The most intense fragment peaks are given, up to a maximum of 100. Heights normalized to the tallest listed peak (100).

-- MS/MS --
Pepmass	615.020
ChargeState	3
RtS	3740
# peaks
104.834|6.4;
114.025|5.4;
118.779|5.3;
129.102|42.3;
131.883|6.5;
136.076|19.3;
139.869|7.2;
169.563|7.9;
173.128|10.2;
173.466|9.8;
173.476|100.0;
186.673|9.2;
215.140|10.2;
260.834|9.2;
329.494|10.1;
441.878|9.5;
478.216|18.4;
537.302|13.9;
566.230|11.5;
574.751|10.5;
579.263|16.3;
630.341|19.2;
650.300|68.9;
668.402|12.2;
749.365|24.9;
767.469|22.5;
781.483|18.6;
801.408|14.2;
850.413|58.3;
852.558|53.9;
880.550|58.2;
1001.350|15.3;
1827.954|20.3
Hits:
- IPTDKLLVITVATKESD [0.99]
Modified residues: none
Calculated monoisotopic mass: 1842.0350 Da
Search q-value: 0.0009
Taxon: Homo sapiens
Observed mass: 1842.038 Da
Order taken from the database: I1-L6, K14-D17
Annotation:
- y4, 478.216
- y5 +T, 579.263
- y6 +A, 650.300
- y7 +V, 749.365
- y8 +T, 850.413
- b6, 668.402
- b7 +L, 781.483
- b8 +V, 880.550
- b5-H2O, 537.302
- a8, 852.558

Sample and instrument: Sampled organism(s): Homo sapiens. Sample details: material: B lymphoblastoid cells (EBV-transformed), HLA-DQ8 immunopurified peptides; extract: anti-HLA-DQ immunoaffinity, acid elution. Enzyme: none (no digestion step). Instrument | Orbitrap Fusion.